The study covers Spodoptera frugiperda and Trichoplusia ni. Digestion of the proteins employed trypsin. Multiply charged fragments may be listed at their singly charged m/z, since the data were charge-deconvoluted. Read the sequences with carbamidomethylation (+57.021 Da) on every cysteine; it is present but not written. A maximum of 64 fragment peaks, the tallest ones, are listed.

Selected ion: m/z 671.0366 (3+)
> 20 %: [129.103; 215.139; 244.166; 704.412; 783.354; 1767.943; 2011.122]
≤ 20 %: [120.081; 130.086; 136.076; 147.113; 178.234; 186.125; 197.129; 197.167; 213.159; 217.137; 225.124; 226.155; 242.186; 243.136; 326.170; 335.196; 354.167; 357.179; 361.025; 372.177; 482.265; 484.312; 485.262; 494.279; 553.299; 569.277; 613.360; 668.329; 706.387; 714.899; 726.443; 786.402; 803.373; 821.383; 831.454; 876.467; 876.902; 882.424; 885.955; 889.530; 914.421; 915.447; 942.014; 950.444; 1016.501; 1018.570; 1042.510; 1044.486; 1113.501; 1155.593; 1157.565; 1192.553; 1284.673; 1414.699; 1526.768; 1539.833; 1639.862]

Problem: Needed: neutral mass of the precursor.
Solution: Evaluating 3 × (m/z − 1.00728) gives 2010.088 Da.

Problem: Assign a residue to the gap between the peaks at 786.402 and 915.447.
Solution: The difference is 129.045, which corresponds to glutamate (E), residue mass 129.043.

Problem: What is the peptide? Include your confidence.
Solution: KLLEELKLEEGEQIDPK
Confidence: firm
Close rivals: none found

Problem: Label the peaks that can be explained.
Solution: 129.103 [y1-H2O] | 130.086 [y1-NH3] | 147.113 [y1] | 226.155 [y2-H2O] | 242.186 [b2] | 244.166 [y2] | 326.170 [int. IDP] | 354.167 [int. LEE-H2O] | 357.179 [int. QID] | 372.177 [int. LEE] | 484.312 [b4] | 485.262 [int. LLEE] | 613.360 [b5] | 706.387 [b12++] | 726.443 [b6] | 786.402 [y7] | 876.467 [y15-H2O++] | 915.447 [y8] | 942.014 [y16++] | 1044.486 [y9] | 1157.565 [y10] | 1539.833 [b13] | 1767.943 [b15]

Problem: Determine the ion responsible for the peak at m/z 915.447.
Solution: What appears at m/z 915.447 is y8, namely the last 8 residues (EGEQIDPK), charge 1+.

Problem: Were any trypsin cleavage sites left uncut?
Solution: The missed-cleavage count is 2, with no cut after K1 and K7.